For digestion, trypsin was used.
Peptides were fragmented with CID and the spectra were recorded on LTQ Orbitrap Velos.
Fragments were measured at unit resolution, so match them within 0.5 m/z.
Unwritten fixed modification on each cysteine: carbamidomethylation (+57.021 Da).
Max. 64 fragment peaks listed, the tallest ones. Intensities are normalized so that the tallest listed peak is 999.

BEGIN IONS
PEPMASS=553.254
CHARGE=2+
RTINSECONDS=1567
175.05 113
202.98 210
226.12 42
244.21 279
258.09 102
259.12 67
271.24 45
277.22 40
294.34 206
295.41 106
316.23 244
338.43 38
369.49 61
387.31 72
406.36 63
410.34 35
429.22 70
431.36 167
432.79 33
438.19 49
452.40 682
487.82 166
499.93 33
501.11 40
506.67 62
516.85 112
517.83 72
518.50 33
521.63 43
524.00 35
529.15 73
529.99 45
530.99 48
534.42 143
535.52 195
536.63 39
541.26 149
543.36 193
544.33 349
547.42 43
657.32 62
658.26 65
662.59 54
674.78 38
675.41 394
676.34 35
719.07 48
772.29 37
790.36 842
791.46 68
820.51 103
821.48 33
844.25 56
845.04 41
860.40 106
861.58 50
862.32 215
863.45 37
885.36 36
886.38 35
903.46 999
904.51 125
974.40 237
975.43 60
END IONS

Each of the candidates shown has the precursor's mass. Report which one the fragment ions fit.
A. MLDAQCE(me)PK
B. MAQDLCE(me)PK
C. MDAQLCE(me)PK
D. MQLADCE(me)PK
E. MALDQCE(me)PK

Candidate E, MALDQCE(me)PK.

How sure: good
Assignments:
y2: 244.21
y3: 387.31
y4: 547.42
y5: 675.41
y6: 790.36
y7: 903.46
y7²⁺: 452.40
y8: 974.40
y8²⁺: 487.82
b2: 202.98
b3: 316.23
b4: 431.36
b7: 862.32
y2-H2O: 226.12
y5-H2O: 657.32
y5-NH3: 658.26
y6-H2O: 772.29
y7-H2O: 885.36
b5-H2O: 541.26
b7-H2O: 844.25
a2: 175.05
p-H2O²⁺: 544.33
y5 M+1: 676.34
y6 M+1: 791.46
b7 M+1: 863.45
y7 M+1: 904.51
y8 M+1: 975.43